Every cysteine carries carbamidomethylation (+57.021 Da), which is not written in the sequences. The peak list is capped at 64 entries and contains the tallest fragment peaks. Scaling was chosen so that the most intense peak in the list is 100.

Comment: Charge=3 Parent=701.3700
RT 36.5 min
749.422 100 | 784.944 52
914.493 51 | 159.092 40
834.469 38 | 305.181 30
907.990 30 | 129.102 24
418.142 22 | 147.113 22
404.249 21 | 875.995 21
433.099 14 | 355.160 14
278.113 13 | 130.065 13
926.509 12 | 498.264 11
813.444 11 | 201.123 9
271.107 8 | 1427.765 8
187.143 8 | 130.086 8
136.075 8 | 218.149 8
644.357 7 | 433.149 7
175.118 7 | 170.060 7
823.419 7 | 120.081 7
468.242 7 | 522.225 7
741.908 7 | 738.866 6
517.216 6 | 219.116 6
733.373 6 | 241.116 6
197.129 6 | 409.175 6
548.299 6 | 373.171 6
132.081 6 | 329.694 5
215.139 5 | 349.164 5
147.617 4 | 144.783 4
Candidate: WTM(+15.99)VAPLREGVSNAAVVSAK
Assignment confidence: 90%
Precursor mass error: -5.2 ppm
Cleavages seen: 9 of 19
From protein: Ectoderm-neural cortex protein 1 (ENC1, O14682)
Protein positions: 424-443
Stretches of unproven order: W1-T2, P6-L7, R8-V16
Assigned peaks: 129.102 = y1-H2O | 130.086 = y1-NH3 | 147.113 = y1 | 159.092 = immonium W | 201.123 = y2-NH3 | 218.149 = y2 | 305.181 = y3 | 373.171 = EGVS internal | 404.249 = y4 | 644.357 = y13²⁺ | 749.422 = y15²⁺ | 784.944 = y16²⁺ | 834.469 = y17²⁺ | 875.995 = y18-CH4SO²⁺ | 907.990 = y18²⁺

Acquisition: Organism: Homo sapiens. For digestion, trypsin was used. Fragmentation was done with HCD.